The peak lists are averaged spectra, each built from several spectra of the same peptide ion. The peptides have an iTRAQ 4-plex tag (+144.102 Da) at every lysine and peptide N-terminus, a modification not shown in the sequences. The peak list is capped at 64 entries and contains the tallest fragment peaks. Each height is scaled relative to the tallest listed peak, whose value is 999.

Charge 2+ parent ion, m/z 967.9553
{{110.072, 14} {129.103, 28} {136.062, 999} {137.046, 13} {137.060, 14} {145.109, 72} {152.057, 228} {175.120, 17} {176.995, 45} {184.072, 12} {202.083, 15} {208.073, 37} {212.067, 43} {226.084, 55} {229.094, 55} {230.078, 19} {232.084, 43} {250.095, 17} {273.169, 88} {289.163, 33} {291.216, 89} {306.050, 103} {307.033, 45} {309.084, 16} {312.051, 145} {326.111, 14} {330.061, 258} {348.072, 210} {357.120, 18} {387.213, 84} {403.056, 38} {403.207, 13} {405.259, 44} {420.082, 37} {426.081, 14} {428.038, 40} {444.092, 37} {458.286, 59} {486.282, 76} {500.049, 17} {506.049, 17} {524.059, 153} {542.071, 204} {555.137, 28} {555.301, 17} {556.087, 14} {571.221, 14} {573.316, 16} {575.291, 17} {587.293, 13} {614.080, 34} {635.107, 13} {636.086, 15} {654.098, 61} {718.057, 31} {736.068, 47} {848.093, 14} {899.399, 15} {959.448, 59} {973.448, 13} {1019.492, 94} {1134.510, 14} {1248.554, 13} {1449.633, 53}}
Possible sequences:
#1 QNVSNNDGANTTATNNR - 99%
Theoretical neutral mass: 1933.8960 Da; Intensity explained: 18%; Backbone bonds with an ion: 12 of 16; Order not shown by the fragments: A9-T12, A13-T14
Fragment annotation:
  175.120 y1
  289.163 y2
  403.207 y3
  575.291 y5
  1019.492 y10
  1134.510 y11
  1248.554 y12
  1449.633 y14
  273.169 b1
  387.213 b2
  486.282 b3
  573.316 b4
  973.448 b8
  555.301 b4-H2O
  899.399 b7-NH3
  458.286 a3
  959.448 precursor-NH3²⁺
  145.109 intact tag

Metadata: Sample organism: Plasmodium falciparum. The fragments were produced by HCD.